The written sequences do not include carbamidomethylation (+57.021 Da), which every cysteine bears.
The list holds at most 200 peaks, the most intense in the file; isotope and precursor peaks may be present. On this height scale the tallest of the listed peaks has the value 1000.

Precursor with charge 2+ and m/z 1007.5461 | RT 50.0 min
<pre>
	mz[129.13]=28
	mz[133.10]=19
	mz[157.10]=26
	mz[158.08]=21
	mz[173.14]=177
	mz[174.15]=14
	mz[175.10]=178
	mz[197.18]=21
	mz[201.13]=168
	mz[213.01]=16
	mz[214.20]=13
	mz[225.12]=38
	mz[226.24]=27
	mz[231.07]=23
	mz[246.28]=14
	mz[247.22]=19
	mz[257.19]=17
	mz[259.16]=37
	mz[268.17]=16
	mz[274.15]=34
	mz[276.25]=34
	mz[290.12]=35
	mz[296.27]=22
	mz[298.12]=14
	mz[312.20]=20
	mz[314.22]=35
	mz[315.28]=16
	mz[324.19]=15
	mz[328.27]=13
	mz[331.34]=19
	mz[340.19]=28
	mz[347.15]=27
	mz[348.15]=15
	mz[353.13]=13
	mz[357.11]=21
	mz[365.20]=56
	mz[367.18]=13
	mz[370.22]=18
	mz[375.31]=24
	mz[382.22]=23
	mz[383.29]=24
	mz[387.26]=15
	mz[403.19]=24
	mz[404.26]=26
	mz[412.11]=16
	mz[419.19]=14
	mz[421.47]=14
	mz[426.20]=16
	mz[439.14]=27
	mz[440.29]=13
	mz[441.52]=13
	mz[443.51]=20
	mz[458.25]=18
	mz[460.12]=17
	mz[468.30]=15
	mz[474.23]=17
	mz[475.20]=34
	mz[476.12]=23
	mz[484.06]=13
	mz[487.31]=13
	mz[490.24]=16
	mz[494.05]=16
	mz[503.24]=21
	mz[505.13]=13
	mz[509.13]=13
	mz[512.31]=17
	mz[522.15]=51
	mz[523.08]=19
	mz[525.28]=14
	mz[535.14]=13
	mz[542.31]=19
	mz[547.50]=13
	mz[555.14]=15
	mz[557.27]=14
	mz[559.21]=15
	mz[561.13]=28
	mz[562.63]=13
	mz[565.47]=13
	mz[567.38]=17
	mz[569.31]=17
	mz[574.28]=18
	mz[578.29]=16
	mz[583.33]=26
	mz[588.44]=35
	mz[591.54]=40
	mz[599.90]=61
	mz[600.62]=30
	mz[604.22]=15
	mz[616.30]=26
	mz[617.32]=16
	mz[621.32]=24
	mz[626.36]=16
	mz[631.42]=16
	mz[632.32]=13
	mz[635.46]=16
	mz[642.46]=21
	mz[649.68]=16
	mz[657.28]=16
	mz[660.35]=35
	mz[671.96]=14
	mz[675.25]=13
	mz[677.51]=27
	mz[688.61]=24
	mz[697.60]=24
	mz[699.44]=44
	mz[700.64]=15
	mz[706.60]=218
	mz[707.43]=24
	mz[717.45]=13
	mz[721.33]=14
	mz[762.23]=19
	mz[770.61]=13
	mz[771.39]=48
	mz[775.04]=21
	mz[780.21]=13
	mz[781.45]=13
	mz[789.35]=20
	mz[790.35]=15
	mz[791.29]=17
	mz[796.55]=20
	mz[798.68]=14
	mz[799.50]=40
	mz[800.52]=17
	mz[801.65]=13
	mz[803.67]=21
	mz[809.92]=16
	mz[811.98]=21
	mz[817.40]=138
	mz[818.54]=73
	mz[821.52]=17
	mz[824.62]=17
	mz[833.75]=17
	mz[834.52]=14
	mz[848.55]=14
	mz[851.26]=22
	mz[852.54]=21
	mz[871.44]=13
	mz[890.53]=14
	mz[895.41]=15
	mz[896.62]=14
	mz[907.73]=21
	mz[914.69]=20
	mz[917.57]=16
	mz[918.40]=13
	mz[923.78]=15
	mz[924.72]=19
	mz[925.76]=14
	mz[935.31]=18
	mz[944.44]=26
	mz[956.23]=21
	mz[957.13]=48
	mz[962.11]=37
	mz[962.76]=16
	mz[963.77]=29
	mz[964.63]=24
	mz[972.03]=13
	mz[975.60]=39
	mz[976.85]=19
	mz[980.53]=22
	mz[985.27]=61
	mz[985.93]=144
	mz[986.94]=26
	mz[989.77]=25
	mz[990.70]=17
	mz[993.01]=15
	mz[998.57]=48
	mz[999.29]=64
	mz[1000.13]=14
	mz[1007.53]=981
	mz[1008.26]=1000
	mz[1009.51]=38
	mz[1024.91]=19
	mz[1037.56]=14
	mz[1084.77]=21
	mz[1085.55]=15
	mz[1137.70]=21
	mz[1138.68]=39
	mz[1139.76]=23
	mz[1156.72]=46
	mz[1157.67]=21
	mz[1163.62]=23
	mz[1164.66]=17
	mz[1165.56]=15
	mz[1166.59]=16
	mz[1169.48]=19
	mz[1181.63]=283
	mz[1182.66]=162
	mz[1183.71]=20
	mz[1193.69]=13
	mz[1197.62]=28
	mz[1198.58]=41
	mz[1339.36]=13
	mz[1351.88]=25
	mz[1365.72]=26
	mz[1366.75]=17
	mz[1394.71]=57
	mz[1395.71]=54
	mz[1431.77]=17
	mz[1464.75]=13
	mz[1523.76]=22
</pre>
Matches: {"TVLCEGGVPQRPVVFVTR": "99%"}
Modified residues: only the fixed ones | Calculated mass: 2013.0830 Da | Matched intensity: 27% | Cleavages seen: 13 of 17 | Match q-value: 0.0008 | Neutral mass: 2013.078 Da | Order not fixed by the main ion series: G7-V8, P9-R11, P12-V13
Annotation:
- y1, 175.10
- y2, 276.25
- y3, 375.31
- y4, 522.15
- y5, 621.32
- y7, 817.40
- y10, 1198.58
- y10 2+, 599.90
- y13 2+, 706.60
- y17 2+, 957.13
- b2, 201.13
- b3, 314.22
- b4, 474.23
- b6, 660.35
- b11, 1197.62
- y1-H2O, 157.10
- y2-NH3, 259.16
- y7-H2O, 799.50
- y10-NH3, 1181.63
- y13-NH3, 1394.71
- b9-H2O, 895.41
- a2, 173.14
- parent-H2O 2+, 998.57
- y4 13C, 523.08
- y7-H2O 13C, 800.52
- y7 13C, 818.54
- y10-NH3 13C, 1182.66
- y13-NH3 13C, 1395.71

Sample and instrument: Species sampled: Homo sapiens. Sample conditions: run type: fraction series; strain: HCCLM3; material: cultured cells; health: hepatocellular carcinoma; medium: DMEM with 10% fetal bovine serum; extract: whole-cell lysate tryptic peptides, high-pH reversed-phase fractionated; fraction: 6. Proteins were subjected to digestion with trypsin. Recorded with HCD fragmentation (instrument: Q Exactive HF). MS2 resolution: low (0.5 m/z tolerance).